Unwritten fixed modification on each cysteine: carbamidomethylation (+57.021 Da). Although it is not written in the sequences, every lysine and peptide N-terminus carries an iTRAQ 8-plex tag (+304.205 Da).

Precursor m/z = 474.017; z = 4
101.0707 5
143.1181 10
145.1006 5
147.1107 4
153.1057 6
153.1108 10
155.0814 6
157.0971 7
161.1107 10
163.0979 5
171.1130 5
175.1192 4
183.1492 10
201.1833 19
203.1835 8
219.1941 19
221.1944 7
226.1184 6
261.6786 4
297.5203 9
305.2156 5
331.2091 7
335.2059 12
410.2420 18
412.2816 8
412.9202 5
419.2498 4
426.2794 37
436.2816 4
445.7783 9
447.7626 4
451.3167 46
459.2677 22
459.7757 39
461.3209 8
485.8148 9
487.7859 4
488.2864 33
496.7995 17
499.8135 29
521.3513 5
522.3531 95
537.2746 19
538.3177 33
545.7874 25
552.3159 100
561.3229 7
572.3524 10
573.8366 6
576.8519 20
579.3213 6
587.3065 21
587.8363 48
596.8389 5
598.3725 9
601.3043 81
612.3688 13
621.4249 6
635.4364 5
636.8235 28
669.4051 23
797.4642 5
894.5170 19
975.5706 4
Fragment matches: 101.0707 immonium Q, 143.1181 int AV-28, 157.0971 int VG, 171.1130 int AV, 261.6786 y2^2, 305.2156 intact tag, 410.2420 b5-98^2, 451.3167 y1, 459.7757 b6-98^2, 488.2864 b7-98^2, 522.3531 y2, 537.2746 b7^2, 552.3159 b8-98^2, 587.8363 b9-98^2, 601.3043 b8^2, 621.4249 y3, 636.8235 b9^2, 975.5706 b7-98
Proposed sequence: ARAFS(+79.97)VGQAVAK (confident)
Chemical formula: C67[13C]14H138N23[15N]2O24P; Share of listed intensity explained: 52%; Observed mass: 1892.039 Da

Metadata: The origin of the sample is Phaeodactylum tricornutum. Conditions of this sample: material: cells; fraction: fraction 1. For these measurements the instrument was LTQ Orbitrap Velos.